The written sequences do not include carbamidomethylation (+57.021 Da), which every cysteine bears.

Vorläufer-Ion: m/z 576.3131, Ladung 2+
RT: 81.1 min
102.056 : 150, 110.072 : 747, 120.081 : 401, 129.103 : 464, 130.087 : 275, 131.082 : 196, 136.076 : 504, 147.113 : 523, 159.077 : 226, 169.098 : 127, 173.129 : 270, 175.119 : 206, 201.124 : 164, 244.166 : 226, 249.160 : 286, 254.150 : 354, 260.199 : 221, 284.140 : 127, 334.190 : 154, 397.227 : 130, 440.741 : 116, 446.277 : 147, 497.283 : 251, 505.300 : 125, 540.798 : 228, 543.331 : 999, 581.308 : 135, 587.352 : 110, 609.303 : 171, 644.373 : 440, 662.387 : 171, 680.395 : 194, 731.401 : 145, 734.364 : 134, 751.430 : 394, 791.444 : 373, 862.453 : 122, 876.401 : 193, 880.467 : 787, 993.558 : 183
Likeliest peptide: ASIEAHPWLK, probability 0.99
Mods: none | Theoretical neutral mass: 1150.6135 Da | Share of listed intensity explained: 70% | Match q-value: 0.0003 | Observed mass: 1150.612 Da
Fragment matches: {"147.11": "y1+", "260.20": "y2+", "446.28": "y3+", "543.33": "y4+", "680.40": "y5+", "751.43": "y6+", "880.47": "y7+", "440.74": "y7++", "993.56": "y8+", "497.28": "y8++", "540.80": "y9++", "159.08": "b2+", "609.30": "b6+", "129.10": "y1-H2O+", "130.09": "y1-NH3+", "862.45": "y7-H2O+", "254.15": "b3-H2O+", "131.08": "a2+", "244.17": "a3+", "581.31": "a6+", "173.13": "internal SI-CO", "201.12": "internal SI", "284.14": "internal PW", "397.23": "internal PWL", "102.06": "Imm-E", "110.07": "Imm-H"}

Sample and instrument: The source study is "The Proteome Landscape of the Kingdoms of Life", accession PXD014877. Sample details: organism: Gallus gallus; fraction: high-pH fraction 7. The digestion used trypsin. Spectra were recorded on Q Exactive using HCD fragmentation.